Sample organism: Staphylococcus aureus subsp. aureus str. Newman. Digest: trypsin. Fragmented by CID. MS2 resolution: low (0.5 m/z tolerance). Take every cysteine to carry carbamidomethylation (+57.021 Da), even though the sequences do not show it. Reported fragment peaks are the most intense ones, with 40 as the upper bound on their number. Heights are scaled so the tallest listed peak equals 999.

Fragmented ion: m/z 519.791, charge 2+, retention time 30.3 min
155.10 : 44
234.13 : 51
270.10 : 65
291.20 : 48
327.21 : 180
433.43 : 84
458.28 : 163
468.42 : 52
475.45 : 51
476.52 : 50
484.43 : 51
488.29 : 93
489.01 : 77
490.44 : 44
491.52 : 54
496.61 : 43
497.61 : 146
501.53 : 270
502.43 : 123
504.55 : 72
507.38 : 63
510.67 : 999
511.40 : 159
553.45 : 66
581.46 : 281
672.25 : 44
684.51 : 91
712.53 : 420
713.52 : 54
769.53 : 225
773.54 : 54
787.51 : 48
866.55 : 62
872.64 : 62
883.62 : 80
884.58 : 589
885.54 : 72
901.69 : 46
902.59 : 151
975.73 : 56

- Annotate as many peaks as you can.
  155.10: y1
270.10: y2
327.21: y3
458.28: y4
773.54: y7
872.64: y8
468.42: b4
581.46: b5
712.53: b6
769.53: b7
884.58: b8
866.55: b8-18
684.51: a6
510.67: parent-18(2+)
713.52: b6 isotope
885.54: b8 isotope

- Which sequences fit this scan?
  R[Label:13C(6)15N(4)]VTTLMGDK[Label:13C(6)15N(2)]
Confidence: 99%

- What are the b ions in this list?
  b4, b5, b6, b7 and b8.

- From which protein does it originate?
  DNA topoisomerase 4 subunit B (parE, P0C1S7), residues 614 to 622; the same sequence is also encoded elsewhere (other genes: 4).

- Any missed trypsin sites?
  No, none.

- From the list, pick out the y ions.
  y1, y2, y3, y4, y7 and y8.